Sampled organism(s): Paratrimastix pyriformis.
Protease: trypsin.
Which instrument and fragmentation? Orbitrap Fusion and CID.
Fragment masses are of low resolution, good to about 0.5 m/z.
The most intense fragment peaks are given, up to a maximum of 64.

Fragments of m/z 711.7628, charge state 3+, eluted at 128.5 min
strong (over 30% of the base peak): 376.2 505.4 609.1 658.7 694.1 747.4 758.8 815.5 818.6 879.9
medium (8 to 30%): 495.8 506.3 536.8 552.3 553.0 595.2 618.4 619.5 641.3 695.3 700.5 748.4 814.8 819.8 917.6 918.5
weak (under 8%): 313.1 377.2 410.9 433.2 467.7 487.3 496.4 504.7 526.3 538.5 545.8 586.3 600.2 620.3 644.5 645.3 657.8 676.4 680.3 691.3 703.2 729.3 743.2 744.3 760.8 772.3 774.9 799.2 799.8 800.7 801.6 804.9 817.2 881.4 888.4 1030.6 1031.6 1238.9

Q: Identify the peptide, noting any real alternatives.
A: [+229.1629]-VPHEQLGLLVAELEK[+229.1629], probability 0.99

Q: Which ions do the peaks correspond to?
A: y1 (376.2) | y1 M+1 (377.2) | b7^2 (495.8) | y2 (505.4) | y2 M+1 (506.3) | b8^2 (552.3) | b9^2 (609.1) | y3 (618.4) | y3 M+1 (619.5) | b10^2 (658.7) | b11^2 (694.1) | y4-H2O (729.3) | y4 (747.4) | y4 M+1 (748.4) | b12^2 (758.8) | b13^2 (814.8) | y5 (818.6) | b14^2 (879.9) | y6 (917.6) | y6 M+1 (918.5) | y7 (1030.6)

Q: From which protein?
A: Uncharacterized protein (PAPYR_10876, A0ABQ8UC81), residues 792 to 806.

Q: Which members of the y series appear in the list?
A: y1, y2, y3, y4, y5, y6 and y7.

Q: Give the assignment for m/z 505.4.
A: The peak at m/z 505.4 belongs to y2, i.e. the last 2 residues (EK), charge 1+.

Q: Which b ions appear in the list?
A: b7, b8, b9, b10, b11, b12, b13 and b14.